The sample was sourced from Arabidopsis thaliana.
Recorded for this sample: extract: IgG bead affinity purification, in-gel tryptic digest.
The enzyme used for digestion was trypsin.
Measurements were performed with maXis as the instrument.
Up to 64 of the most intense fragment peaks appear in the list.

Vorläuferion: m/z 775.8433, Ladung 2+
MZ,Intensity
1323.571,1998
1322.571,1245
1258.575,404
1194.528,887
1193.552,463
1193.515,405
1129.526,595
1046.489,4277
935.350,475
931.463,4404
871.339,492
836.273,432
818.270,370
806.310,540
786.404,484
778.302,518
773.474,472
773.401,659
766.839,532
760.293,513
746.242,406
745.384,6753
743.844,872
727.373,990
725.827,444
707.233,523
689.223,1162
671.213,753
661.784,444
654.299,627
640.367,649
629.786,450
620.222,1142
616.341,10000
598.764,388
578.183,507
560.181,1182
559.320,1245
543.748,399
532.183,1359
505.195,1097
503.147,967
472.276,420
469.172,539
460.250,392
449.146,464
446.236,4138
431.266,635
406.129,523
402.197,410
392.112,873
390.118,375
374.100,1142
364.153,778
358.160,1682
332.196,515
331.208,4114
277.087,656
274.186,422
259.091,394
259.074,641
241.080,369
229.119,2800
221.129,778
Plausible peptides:
1. VEEM(+15.99)DWEGIDGVR (firm)
Mods: oxidation on M4 | Chemical formula: C65H99N17O25S | Calculated monoisotopic mass: 1549.6719 Da | Error: +0.1 ppm | Intensity explained: 75% | Bond coverage: 10 of 12 | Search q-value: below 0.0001 | Measured neutral mass: 1549.672 Da | Residues whose order the peaks leave open: V1-E2, V12-R13
Fragment matches: 274.186 is y2, 331.208 is y3, 446.236 is y4, 559.320 is y5, 616.341 is y6, 745.384 is y7, 931.463 is y8, 1046.489 is y9, 1193.515 is y10, 1322.571 is y11, 661.784 is y11++, 229.119 is b2, 358.160 is b3, 505.195 is b4, 620.222 is b5, 806.310 is b6, 935.350 is b7, 727.373 is y7-H2O, 1129.526 is y10-CH4SO, 1258.575 is y11-CH4SO, 629.786 is y11-CH4SO++, 778.302 is a6, 743.844 is precursor-CH4SO++, 766.839 is precursor-H2O++, 241.080 is int(EE-H2O), 259.074 is int(EM(+15.99)-H2O), 259.091 is int(EE), 277.087 is int(EM(+15.99)), 374.100 is int(EM(+15.99)D-H2O), 392.112 is int(EM(+15.99)D), 406.129 is int(EEM(+15.99)), 449.146 is int(M(+15.99)DW), 1323.571 is y11 iso1